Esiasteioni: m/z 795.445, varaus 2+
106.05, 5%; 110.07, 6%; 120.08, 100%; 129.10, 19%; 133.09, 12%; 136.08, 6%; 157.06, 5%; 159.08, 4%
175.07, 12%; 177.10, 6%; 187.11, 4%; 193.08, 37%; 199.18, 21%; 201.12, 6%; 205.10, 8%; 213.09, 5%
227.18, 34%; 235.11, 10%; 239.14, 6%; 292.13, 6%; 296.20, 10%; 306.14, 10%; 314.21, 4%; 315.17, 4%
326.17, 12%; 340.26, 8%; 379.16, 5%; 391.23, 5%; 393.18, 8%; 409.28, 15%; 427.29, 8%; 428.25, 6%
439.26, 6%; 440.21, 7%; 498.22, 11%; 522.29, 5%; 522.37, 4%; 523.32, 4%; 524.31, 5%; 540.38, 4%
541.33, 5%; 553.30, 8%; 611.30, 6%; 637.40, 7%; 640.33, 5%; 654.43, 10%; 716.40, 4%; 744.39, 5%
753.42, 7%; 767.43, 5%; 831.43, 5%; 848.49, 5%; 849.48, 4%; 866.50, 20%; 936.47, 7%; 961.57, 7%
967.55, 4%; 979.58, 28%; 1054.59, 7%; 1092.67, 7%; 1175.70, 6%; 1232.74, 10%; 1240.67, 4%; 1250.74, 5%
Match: LLLSLNPDIITGFSS (secure)
Formula: C73H120N16O23
Theoretical neutral mass: 1588.8712 Da
Intensity explained: 73%
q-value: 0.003
Source protein: NADH-ubiquinone oxidoreductase chain 4 (MT-ND4, P03905)
Protein's organism: Homo sapiens
Residues whose order the peaks leave open: P7-D8, T11-G12
Interpreted peaks:
106.05 y1
120.08 imm. F
159.08 TG internal
175.07 y2-H2O
177.10 GF-CO internal
193.08 y2
199.18 a2
201.12 LS internal
205.10 GF internal
213.09 PD internal
227.18 b2
235.11 FS internal
292.13 GFS internal
296.20 LLS-H2O internal
306.14 TGF internal
314.21 LLS internal
315.17 SLN internal
326.17 PDI internal
340.26 b3
379.16 y4-H2O
393.18 TGFS internal
409.28 b4-H2O
427.29 b4
428.25 LSLN internal
440.21 LNPD internal
498.22 y5
522.37 b5-H2O
540.38 b5
611.30 y6
848.49 b8-H2O
866.50 b8
936.47 y9
961.57 b9-H2O
979.58 b9
1092.67 b10
1175.70 b11-H2O
1250.74 b12

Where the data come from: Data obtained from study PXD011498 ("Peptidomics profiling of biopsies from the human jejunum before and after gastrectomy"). Organism(s): Homo sapiens. Keep in mind that nobody digested this sample with a protease before measuring it. Instrument for these spectra: Q Exactive.